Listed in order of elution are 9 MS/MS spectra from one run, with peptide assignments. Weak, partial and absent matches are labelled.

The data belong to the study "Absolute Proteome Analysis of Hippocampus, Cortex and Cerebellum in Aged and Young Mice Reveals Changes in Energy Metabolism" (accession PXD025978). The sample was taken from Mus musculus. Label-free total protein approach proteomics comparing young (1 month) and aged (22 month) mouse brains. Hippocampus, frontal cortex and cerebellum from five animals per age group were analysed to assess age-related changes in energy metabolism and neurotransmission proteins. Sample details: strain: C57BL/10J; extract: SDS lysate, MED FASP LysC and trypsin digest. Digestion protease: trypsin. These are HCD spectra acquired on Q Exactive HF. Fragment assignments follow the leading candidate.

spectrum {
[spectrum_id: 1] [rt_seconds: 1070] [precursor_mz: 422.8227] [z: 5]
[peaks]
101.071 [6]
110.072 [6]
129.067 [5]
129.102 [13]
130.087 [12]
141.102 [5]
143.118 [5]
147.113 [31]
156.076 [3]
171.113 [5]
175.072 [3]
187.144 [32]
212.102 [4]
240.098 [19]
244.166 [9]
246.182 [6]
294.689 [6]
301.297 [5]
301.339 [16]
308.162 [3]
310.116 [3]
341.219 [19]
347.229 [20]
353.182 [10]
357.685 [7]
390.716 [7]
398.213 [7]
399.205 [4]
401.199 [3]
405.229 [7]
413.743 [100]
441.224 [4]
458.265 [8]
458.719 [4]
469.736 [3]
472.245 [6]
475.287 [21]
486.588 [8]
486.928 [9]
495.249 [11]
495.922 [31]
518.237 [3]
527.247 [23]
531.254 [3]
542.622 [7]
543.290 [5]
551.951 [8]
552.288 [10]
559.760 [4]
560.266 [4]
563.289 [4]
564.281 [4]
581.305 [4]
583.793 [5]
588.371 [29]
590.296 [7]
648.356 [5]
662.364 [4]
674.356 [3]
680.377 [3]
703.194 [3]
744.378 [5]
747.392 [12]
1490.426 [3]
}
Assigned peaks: none made
What it could be: no confident match

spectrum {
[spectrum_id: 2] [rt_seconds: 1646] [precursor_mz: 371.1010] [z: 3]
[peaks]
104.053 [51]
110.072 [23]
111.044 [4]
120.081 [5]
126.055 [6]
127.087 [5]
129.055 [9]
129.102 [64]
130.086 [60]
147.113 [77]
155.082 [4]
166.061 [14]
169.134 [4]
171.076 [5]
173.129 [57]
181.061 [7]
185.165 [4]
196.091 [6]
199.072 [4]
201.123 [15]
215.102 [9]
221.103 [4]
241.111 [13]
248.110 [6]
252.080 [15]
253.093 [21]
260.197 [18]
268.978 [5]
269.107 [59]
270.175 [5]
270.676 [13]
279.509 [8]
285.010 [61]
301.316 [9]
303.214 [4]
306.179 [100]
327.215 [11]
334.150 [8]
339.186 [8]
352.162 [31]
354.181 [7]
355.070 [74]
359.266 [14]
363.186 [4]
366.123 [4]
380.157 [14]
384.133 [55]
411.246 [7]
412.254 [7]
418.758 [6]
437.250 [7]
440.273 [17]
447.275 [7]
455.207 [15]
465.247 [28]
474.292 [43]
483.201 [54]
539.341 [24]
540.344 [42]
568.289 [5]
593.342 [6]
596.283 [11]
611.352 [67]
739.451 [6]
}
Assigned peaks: none made
What it could be: no reliable match

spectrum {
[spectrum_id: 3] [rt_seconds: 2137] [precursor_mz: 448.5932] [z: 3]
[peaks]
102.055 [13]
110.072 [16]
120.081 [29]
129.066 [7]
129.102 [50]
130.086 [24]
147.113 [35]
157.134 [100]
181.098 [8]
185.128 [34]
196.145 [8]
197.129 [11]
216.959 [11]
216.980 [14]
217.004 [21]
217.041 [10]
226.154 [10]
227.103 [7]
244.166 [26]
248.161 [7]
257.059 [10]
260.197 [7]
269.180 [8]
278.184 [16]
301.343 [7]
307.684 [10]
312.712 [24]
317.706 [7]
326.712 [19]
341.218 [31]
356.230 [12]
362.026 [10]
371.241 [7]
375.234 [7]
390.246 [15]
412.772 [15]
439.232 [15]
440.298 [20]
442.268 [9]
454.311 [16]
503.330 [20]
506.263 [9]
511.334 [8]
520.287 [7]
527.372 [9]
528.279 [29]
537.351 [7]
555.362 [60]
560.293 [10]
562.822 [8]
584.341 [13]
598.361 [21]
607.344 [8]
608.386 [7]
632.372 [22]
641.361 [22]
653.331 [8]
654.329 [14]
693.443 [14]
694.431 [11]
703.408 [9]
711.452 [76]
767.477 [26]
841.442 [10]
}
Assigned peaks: none made
What it could be: no confident match

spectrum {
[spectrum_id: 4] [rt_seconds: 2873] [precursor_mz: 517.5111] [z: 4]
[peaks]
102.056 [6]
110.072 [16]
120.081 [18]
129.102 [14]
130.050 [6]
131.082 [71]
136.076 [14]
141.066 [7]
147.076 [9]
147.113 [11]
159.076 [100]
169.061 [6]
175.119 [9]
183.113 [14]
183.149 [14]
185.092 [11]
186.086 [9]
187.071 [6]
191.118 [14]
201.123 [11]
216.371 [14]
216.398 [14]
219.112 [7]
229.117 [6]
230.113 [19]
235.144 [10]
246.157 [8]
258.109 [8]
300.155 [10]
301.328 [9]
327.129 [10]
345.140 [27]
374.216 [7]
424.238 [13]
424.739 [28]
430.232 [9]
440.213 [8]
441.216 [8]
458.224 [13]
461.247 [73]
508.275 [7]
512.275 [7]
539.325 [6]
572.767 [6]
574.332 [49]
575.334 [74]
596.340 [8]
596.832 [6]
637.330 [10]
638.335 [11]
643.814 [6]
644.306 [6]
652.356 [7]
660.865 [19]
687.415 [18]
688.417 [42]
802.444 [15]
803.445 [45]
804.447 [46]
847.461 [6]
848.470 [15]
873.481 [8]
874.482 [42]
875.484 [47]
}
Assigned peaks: none made
What it could be: unknown
Part of the spectrum fits: SAADLISQAR (2+), giving 159.076 [b2], 175.119 [y1], 230.113 [b3], 246.157 [y2], 345.140 [b4], 374.216 [y3], 458.224 [b5], 461.247 [y4], 574.332 [y5], 687.415 [y6], 802.444 [y7], 873.481 [y8]

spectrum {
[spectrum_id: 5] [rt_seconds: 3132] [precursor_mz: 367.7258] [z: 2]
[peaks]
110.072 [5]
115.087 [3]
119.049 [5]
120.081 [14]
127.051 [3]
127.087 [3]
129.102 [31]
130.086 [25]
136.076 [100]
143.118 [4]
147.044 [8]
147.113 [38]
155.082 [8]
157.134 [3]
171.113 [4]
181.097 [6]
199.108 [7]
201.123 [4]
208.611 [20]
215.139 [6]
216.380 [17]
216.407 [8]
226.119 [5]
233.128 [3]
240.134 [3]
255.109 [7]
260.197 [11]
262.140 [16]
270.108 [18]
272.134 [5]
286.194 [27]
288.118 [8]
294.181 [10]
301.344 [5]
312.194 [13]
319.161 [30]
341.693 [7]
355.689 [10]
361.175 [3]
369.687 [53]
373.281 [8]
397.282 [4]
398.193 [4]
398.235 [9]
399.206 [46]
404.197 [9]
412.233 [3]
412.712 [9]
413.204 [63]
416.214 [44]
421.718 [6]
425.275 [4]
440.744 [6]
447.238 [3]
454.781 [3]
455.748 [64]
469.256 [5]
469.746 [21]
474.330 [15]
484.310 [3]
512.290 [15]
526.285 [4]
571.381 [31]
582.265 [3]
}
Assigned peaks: none made
What it could be: no confident match

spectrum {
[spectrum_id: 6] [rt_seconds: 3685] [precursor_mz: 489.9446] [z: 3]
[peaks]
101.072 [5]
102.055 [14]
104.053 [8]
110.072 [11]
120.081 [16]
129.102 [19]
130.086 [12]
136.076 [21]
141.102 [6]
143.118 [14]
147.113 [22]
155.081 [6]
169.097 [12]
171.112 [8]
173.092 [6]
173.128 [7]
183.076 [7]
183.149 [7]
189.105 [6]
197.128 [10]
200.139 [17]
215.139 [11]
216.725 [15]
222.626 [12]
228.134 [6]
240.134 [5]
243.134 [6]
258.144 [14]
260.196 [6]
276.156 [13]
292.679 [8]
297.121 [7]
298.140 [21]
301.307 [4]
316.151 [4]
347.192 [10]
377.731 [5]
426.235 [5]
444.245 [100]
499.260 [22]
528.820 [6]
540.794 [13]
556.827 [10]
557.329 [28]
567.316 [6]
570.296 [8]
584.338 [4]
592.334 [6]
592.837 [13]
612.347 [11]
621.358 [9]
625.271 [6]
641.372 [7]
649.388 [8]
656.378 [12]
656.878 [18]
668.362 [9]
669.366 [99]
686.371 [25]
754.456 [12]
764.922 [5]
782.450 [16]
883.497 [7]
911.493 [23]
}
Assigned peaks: none made
What it could be: not identified

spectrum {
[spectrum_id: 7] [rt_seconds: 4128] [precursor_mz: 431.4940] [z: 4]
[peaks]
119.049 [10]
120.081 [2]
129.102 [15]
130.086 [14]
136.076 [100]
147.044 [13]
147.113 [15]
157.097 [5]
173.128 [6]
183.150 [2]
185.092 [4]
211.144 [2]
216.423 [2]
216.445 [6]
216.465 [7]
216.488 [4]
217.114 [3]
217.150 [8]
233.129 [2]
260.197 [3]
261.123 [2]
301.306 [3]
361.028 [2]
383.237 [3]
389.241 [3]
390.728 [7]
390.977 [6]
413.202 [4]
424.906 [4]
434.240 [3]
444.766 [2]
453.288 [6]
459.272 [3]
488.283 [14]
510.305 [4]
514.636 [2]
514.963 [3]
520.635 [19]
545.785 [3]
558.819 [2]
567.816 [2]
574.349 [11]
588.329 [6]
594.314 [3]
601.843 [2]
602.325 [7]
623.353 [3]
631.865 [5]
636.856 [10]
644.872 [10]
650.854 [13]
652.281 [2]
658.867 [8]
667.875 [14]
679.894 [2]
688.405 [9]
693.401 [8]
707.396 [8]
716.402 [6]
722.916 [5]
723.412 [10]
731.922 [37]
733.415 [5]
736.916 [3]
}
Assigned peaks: 147.113 [y1], 260.197 [y2], 453.288 [y7 2+], 574.349 [y9 2+], 383.237 [y9 3+], 631.865 [y10 2+], 688.405 [y11 2+], 459.272 [y11 3+], 731.922 [y12 2+], 488.283 [y12 3+], 520.635 [y13 3+], 390.728 [y13 4+], 261.123 [b2], 594.314 [b10 2+], 129.102 [y1-H2O], 130.086 [y1-NH3], 623.353 [y10-NH3 2+], 679.894 [y11-NH3 2+], 722.916 [y12-H2O 2+], 723.412 [y12-NH3 2+], 233.129 [a2], 157.097 [int. PS-CO], 185.092 [int. PS], 413.202 [int. PSLD], 136.076 [Y immonium], 390.977 [y13 4+ isotope]
What it could be:
1. YPSLDLERRGYLLK: 95%
PTMs: none; Chemical formula: C79H127N21O22; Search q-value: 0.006; Organism: Mus musculus

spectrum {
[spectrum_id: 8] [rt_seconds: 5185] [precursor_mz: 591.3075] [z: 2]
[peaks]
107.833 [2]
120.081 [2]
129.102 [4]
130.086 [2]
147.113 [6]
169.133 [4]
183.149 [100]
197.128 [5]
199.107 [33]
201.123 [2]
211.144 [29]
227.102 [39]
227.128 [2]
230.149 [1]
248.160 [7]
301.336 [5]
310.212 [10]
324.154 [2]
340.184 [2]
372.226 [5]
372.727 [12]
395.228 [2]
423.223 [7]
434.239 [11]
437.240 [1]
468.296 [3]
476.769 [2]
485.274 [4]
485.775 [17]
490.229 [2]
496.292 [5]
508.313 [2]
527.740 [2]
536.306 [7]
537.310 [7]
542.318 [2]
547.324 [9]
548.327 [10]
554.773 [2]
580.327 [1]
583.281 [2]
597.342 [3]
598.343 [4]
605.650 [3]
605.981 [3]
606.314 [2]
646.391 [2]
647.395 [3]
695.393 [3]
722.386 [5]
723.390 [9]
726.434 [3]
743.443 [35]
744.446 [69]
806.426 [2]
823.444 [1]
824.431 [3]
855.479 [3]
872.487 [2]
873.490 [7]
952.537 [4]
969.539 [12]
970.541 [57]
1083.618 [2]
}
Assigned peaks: none made
What it could be: unknown

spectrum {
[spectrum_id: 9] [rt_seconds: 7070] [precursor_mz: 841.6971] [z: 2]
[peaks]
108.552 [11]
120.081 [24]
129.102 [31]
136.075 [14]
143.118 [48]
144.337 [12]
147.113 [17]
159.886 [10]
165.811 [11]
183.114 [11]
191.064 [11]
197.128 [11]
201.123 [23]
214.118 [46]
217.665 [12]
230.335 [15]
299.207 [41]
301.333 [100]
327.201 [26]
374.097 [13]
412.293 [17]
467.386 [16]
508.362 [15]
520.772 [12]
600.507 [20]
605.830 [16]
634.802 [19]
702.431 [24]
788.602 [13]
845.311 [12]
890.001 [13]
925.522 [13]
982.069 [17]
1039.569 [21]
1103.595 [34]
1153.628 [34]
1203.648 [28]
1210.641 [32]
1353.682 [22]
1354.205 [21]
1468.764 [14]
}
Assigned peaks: none made
What it could be: unidentified